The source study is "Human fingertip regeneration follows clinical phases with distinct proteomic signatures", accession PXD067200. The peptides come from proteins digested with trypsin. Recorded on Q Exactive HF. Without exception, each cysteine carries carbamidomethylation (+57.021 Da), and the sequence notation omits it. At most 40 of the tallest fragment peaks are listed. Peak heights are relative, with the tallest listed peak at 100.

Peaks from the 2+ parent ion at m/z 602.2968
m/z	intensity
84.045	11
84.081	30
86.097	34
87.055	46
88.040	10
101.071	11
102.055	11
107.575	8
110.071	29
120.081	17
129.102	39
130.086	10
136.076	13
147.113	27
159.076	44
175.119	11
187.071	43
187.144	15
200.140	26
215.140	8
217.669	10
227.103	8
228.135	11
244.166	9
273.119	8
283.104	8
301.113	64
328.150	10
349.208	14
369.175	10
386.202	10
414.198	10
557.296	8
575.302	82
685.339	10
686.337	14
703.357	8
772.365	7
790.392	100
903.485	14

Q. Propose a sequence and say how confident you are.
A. DANISQPETTK
Certainty: 0.99
Other possibilities: none

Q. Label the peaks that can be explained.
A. [(790.392, "y7"), (575.302, "y5"), (301.113, "b3"), (87.055, "immonium N"), (159.076, "a2"), (187.071, "b2"), (129.102, "y1-18"), (86.097, "immonium L/I"), (84.081, "immonium K-17"), (147.113, "y1"), (200.140, "int. NI-28"), (349.208, "y3"), (686.337, "y6-17"), (102.055, "immonium E"), (84.045, "immonium E-18"), (228.135, "int. NI"), (101.071, "immonium Q"), (328.150, "int. PET"), (88.040, "a1"), (414.198, "b4"), (386.202, "a4"), (130.086, "y1-17"), (227.103, "int. PE"), (273.119, "a3"), (703.357, "y6"), (283.104, "b3-18"), (557.296, "y5-18")]

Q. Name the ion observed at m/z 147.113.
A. m/z 147.113 = y1; the last residue (K), charge 1+.

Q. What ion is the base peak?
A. m/z 790.392 is labelled y7, which refers to the last 7 residues (SQPETTK), charge 1+.